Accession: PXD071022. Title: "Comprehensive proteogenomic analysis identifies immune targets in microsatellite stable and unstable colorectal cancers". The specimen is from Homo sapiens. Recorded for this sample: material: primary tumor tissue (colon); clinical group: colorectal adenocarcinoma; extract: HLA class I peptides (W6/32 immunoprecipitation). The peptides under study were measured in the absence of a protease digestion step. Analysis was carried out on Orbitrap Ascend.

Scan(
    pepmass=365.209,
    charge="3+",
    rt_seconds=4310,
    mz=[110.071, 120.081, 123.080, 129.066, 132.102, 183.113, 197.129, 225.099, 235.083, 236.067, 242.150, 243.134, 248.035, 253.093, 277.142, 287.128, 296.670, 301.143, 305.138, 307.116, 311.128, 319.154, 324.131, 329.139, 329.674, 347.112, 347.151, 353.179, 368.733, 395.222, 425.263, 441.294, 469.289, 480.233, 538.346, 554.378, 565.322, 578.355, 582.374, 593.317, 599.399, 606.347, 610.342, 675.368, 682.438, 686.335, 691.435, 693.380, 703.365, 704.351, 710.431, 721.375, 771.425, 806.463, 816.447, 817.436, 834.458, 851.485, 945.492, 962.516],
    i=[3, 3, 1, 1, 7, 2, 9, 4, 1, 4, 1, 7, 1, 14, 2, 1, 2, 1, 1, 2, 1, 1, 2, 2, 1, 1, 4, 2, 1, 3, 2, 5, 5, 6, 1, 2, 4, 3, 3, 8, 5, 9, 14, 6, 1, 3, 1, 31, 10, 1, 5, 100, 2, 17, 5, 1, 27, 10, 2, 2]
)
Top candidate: DHARLQLQL
Reliability: confident
Runners-up: n/a
Formula: C47H80N16O14 | Explained intensity: 68% | Bond coverage: 7 of 8 | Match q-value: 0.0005 | Protein: Major vault protein (MVP, Q14764) | Taxon: Homo sapiens | Precursor neutral mass: 1092.605 Da | Order taken from the database: D1-H2
Fragment assignments:
  110.07 imm H
  132.10 y1
  225.10 a2
  235.08 b2-H2O
  242.15 y2-H2O
  243.13 y2-NH3
  253.09 b2
  324.13 b3
  469.29 internal-ARLQ
  480.23 b4
  565.32 a5
  593.32 b5
  693.38 a6
  703.37 b6-H2O
  704.35 b6-NH3
  721.38 b6
  806.46 a7
  816.45 b7-H2O
  817.44 b7-NH3
  834.46 b7
  945.49 b8-NH3
  962.52 b8